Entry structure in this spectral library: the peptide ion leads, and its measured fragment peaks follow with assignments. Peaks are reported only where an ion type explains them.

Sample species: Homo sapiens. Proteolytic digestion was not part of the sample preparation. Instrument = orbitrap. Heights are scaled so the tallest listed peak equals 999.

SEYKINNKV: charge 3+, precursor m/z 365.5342
84.044; 75 imm(E-H2O),
84.082; 177 imm(K-NH3),
86.097; 229 imm(L/I),
102.055; 52 imm(E),
118.087; 55 y1,
136.076; 999 imm(Y),
189.087; 253 a2,
217.083; 76 b2,
246.182; 37 y2,
349.714; 29 y6-NH3 2+,
358.228; 42 y6 2+,
360.225; 38 y3,
439.760; 83 y7 2+,
457.237; 46 y4-NH3,
474.266; 61 y4,
570.327; 41 y5-NH3,
587.352; 126 y5,
715.444; 47 y6,
832.393; 130 b7-NH3,
989.544; 54 y8-H2O
Chance of being right: 0.99

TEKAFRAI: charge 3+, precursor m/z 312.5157
74.061; 569 a1,
84.045; 561 imm(E-H2O),
84.082; 269 imm(K-NH3),
86.097; 330 imm(L/I),
102.056; 75 imm(E),
120.081; 111 imm(F),
132.102; 64 y1,
203.103; 61 a2,
213.088; 21 b2-H2O,
231.099; 21 b2,
344.712; 75 y6-NH3 2+,
353.229; 88 y6 2+,
358.195; 43 b6-H2O 2+,
359.241; 186 y3,
367.203; 22 b6 2+,
375.216; 32 AFR internal,
402.726; 23 b7 2+,
506.310; 353 y4,
577.348; 999 y5,
816.474; 640 y7-H2O,
834.485; 97 y7
Chance of being right: 0.99

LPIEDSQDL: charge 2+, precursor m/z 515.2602
84.046; 158 imm(E-H2O),
86.097; 999 imm(L/I),
88.040; 73 imm(D),
101.072; 59 imm(Q),
102.056; 45 imm(E),
132.102; 466 y1,
183.150; 76 a2,
211.145; 125 b2,
229.118; 59 y2-H2O,
247.130; 133 y2,
324.229; 51 b3,
340.187; 72 PIE internal,
453.270; 75 b4,
455.216; 112 PIED internal,
568.297; 128 b5,
637.322; 46 b6-H2O,
655.335; 103 b6,
881.389; 53 b8-NH3,
898.418; 135 b8
Chance of being right: 0.99

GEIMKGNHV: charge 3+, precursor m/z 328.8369
84.045; 161 imm(E-H2O),
84.082; 142 imm(K-NH3),
86.097; 979 imm(L/I),
102.056; 285 imm(E),
104.054; 358 imm(M),
110.072; 186 imm(H),
118.087; 65 y1,
159.077; 766 a2,
187.072; 324 b2,
217.137; 455 IM-CO internal,
245.131; 53 IM internal,
255.146; 208 y2,
260.143; 47 MK internal,
309.132; 91 GNH internal,
334.666; 27 y6-NH3 2+,
369.191; 26 y3,
408.198; 31 y4-H2O,
409.182; 91 y4-NH3,
426.211; 380 y4,
437.227; 120 KGNH internal,
455.239; 143 y8-H2O 2+,
537.277; 320 y5-NH3,
554.307; 999 y5,
668.316; 76 y6-NH3,
685.349; 856 y6,
798.430; 221 y7
Chance of being right: 0.99